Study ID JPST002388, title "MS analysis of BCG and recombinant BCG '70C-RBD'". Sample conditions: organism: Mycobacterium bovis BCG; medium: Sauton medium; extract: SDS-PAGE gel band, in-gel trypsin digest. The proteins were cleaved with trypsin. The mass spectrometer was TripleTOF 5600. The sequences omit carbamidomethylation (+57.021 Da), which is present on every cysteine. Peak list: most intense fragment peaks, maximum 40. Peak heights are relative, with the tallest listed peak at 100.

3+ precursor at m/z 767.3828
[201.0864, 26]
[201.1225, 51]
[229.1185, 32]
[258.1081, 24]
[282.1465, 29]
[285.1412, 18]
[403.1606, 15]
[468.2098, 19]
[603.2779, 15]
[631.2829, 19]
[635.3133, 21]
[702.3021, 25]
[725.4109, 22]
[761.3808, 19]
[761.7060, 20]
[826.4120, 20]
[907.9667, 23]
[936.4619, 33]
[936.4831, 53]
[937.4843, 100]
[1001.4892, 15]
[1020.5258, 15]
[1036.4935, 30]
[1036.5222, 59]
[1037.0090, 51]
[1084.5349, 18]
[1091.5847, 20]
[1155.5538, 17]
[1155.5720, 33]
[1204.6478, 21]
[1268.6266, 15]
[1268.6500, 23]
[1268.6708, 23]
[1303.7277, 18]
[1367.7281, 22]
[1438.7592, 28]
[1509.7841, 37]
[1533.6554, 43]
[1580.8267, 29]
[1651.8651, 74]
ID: EVAEGYAAAAVLAM(+15.99)PDQHLATR
Reliability: 0.99
Next best: none
Monoisotopic mass: 2299.1267 Da; Error: -0.0 ppm; Matched intensity: 74%; Backbone bonds with an ion: 13 of 21; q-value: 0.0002; Observed mass: 2299.127 Da
Peaks accounted for: internal AE = 201.0864; a2 = 201.1225; b2 = 229.1185; internal AEG = 258.1081; b3-H2O = 282.1465; b5-H2O = 468.2098; b6-H2O = 631.2829; b7-H2O = 702.3021; y6 = 725.4109; parent-H2O+++ = 761.3808; parent-NH3+++ = 761.7060; y17++ = 907.9667; y18++ = 936.4831; y8 = 937.4843; y9-CH4SO = 1020.5258; y20++ = 1036.5222; y20++ 13C = 1037.0090; y9 = 1084.5349; y10 = 1155.5538; y11-CH4SO = 1204.6478; y11 = 1268.6500; y12-CH4SO = 1303.7277; y12 = 1367.7281; y13 = 1438.7592; y14 = 1509.7841; y15 = 1580.8267; y16 = 1651.8651